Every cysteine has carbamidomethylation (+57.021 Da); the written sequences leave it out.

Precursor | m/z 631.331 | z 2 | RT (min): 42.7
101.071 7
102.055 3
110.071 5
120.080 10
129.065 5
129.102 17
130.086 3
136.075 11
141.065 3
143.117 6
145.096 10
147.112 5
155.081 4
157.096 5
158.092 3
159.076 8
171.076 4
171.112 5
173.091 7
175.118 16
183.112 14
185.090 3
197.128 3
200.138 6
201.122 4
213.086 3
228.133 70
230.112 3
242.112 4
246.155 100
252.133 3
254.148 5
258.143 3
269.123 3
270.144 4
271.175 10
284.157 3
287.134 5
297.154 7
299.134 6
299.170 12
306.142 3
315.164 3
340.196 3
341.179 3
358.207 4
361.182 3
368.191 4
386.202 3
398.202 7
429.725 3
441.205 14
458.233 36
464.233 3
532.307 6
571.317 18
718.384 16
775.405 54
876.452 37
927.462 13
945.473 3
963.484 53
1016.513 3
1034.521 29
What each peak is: 175.118 [y1], 246.155 [y2], 361.182 [y3], 458.233 [y4], 571.317 [y5], 718.384 [y6], 775.405 [y7], 876.452 [y8], 963.484 [y9], 1034.521 [y10], 129.065 [b2], 228.133 [b3], 299.170 [b4], 386.202 [b5], 158.092 [y1-NH3], 441.205 [y4-NH3], 429.725 [y8-H2O++], 945.473 [y9-H2O], 368.191 [b5-H2O], 101.071 [a2], 200.138 [a3], 271.175 [a4], 358.207 [a5], 129.102 [internal GV-CO], 141.065 [internal AS-H2O], 143.117 [internal VA-CO], 157.096 [internal GV], 159.076 [internal AS], 171.112 [internal VA], 185.090 [internal PD-CO], 213.086 [internal PD], 258.143 [internal VAS], 306.142 [internal TGF], 315.164 [internal GVAS], 120.080 [immonium F]
Putative IDs:
1. AGVASTGFLPDAR (99%)
Modified residues: none | Bond coverage: 11 of 12 | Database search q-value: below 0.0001 | Protein: Proteasome subunit alpha type (PHATRDRAFT_5685, B7GCR3) | Measured neutral mass: 1260.647 Da | Residues the ladder does not order: A1-G2

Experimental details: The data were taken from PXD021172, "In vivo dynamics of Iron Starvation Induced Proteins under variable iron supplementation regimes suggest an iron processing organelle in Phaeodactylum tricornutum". Biological source: Phaeodactylum tricornutum. The sample: material: cells. Protein digestion was performed with trypsin. MS used: Q Exactive Plus.